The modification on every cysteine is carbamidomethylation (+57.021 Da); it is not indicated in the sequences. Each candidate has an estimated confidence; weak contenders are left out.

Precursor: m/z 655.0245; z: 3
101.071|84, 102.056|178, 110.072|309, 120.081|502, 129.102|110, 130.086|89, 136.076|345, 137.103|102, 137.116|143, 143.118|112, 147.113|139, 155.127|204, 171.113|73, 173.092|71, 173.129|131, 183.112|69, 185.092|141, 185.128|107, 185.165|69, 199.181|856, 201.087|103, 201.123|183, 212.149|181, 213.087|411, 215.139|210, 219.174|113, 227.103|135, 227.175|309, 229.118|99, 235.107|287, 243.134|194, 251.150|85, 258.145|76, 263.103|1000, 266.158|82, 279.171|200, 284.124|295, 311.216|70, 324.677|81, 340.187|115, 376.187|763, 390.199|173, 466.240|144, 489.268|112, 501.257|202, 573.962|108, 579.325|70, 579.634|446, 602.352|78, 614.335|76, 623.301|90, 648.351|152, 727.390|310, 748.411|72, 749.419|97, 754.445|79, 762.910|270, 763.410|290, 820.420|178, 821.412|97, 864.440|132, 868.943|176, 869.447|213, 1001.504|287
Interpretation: LIPDAPELIHDFLVNEK 0.99
Modified residues: none; Elemental formula: C91H143N21O27; Calculated mass: 1962.0462 Da; Error: +2.8 ppm; Backbone bonds with an ion: 12 of 16
What each peak is:
- imm. E, 102.056
- imm. H, 110.072
- imm. F, 120.081
- y1-H2O, 129.102
- y1-NH3, 130.086
- y1, 147.113
- a2, 199.181
- b2, 227.175
- y2-H2O, 258.145
- internal-PDA, 284.124
- internal-PEL, 340.187
- internal-DFL, 376.187
- y3, 390.199
- y4, 489.268
- y8++, 501.257
- y15+++, 579.634
- y5, 602.352
- y10++, 614.335
- internal-PDAPEL, 623.301
- y12++, 727.390
- y6, 749.419
- y13++, 762.910
- y13++ iso1, 763.410
- y14++, 820.420
- y7, 864.440
- y15++, 868.943
- y15++ iso1, 869.447
- y8, 1001.504

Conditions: Sample organism: Homo sapiens. Fragmented using HCD.